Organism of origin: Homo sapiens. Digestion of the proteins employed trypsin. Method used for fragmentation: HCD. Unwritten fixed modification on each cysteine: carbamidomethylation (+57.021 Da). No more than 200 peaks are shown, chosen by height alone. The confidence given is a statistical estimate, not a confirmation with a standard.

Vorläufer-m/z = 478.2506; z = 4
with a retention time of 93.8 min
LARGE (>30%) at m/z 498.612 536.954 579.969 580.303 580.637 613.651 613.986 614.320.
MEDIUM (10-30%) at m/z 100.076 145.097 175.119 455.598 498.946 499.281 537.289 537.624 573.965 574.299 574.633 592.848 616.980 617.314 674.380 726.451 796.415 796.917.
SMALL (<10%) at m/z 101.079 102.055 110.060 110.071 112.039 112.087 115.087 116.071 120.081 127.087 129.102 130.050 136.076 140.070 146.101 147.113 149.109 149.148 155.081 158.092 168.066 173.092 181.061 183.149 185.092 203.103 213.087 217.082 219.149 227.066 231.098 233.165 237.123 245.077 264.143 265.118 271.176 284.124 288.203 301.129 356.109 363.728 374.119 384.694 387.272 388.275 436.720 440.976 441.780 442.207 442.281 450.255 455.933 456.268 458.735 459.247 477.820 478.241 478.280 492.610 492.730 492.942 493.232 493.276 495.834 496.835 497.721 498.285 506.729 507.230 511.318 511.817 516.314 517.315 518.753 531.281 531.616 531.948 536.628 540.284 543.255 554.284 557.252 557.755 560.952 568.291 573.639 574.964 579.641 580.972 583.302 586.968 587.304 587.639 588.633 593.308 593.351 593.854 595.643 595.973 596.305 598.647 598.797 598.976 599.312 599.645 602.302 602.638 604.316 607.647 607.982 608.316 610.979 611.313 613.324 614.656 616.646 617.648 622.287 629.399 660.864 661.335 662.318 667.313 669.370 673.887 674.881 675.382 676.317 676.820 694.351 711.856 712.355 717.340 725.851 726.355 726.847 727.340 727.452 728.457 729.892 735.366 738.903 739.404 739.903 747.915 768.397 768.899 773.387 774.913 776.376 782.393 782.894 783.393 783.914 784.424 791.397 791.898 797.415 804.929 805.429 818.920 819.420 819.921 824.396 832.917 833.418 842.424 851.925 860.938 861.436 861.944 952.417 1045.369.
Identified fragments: 175.12 y1, 288.20 y2, 387.27 y3, 516.31 y4, 629.40 y5, 726.45 y6, 363.73 y6²⁺, 441.78 y7²⁺, 455.60 y10³⁺, 498.61 y11³⁺, 804.93 y12²⁺, 536.95 y12³⁺, 579.97 y13³⁺, 613.65 y14³⁺, 173.09 b2, 158.09 y1-NH3, 271.18 y2-NH3, 511.32 y8-NH3²⁺, 592.85 y9-NH3²⁺, 674.38 y10-NH3²⁺, 738.90 y11-NH3²⁺, 796.42 y12-NH3²⁺, 860.94 y13-NH3²⁺, 155.08 b2-H2O, 284.12 b3-H2O, 145.10 a2, 203.10 int TE-CO, 213.09 int TE-H2O, 217.08 int ED-CO, 227.07 int ED-H2O, 231.10 int TE, 245.08 int ED, 356.11 int EDE-H2O, 374.12 int EDE, 102.06 E immonium, 112.09 R-NH3 immonium, 136.08 Y immonium, 146.10 a2 13C, 388.28 y3 13C, 442.28 y7²⁺ 13C, 455.93 y10³⁺ 13C, 456.27 y10³⁺ 13C2, 498.95 y11³⁺ 13C, 499.28 y11³⁺ 13C2, 511.82 y8-NH3²⁺ 13C, 517.32 y4 13C, 537.29 y12³⁺ 13C, 537.62 y12³⁺ 13C2, 580.30 y13³⁺ 13C, 580.64 y13³⁺ 13C2, 580.97 y13³⁺ 13C3, 593.35 y9-NH3²⁺ 13C, 593.85 y9-NH3²⁺ 13C2, 613.99 y14³⁺ 13C, 614.32 y14³⁺ 13C2, 614.66 y14³⁺ 13C3, 674.88 y10-NH3²⁺ 13C, 675.38 y10-NH3²⁺ 13C2, 727.45 y6 13C, 728.46 y6 13C2, 739.40 y11-NH3²⁺ 13C, 739.90 y11-NH3²⁺ 13C2, 796.92 y12-NH3²⁺ 13C, 797.42 y12-NH3²⁺ 13C2, 805.43 y12²⁺ 13C, 861.44 y13-NH3²⁺ 13C, 861.94 y13-NH3²⁺ 13C2
Potential peptides: {"ATEDEYYRRPLQ[+0.9840]VLR": "99%"}
Modifications: deamidation on Q12 | Chemical formula: C84H132N24O27 | Calculated monoisotopic mass: 1908.9694 Da | Mass error: +2.0 ppm | Protein: Cystatin-S (CST4, P01036) | Protein positions: 58-72 | Protein's organism: Homo sapiens | Order not shown by the fragments: Y6-R8